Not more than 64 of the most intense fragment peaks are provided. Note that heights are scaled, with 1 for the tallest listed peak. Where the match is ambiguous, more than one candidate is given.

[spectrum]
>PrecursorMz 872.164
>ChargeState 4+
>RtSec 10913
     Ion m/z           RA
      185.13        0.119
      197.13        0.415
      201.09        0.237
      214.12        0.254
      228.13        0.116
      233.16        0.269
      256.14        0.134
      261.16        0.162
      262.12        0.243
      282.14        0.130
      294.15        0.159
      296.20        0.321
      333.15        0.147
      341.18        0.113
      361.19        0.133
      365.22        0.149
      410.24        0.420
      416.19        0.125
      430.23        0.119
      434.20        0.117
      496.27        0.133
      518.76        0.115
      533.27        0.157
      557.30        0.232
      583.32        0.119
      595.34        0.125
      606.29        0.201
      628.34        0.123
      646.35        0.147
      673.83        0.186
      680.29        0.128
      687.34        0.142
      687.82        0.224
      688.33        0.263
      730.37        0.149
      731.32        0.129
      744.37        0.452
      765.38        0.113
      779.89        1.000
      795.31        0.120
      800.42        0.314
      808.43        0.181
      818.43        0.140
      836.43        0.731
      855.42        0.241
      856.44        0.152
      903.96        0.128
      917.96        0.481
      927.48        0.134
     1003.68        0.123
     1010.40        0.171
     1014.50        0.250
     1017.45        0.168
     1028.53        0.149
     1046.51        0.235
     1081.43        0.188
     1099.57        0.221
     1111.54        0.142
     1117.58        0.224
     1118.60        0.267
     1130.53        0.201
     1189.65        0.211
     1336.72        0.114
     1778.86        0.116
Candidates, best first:
#1 VGQIDNRGSHFYLALYWAEALASQDADAEM[Oxidation]K - 90%
Calculated mass: 3484.6358 Da
Protein match: Isocitrate dehydrogenase [NADP] (icd, Q8KFH5)
Precursor neutral mass: 3484.627 Da
Annotated peaks: y(2) = 294.15, y(6) = 680.29, y(7) = 795.31, y(9) = 1010.40, y(10) = 1081.43, b(11)++ = 606.29, b(12)++ = 687.82, b(13)++ = 744.37, b(14)++ = 779.89, b(15)++ = 836.43, b(16)++ = 917.96, b(18)++ = 1046.51, y(4)-CH4SO = 430.23, y(7)-CH4SO = 731.32, y(10)-CH4SO = 1017.45, y(11)-CH4SO = 1130.53, b(12)++ M+1 = 688.33

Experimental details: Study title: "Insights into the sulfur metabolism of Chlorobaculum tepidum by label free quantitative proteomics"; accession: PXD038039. The sample material stems from Chlorobaculum tepidum TLS. Sample details: material: whole cell lysate; time: 40 hours post incubation. Proteolysis was carried out with trypsin. The fragments were produced by HCD.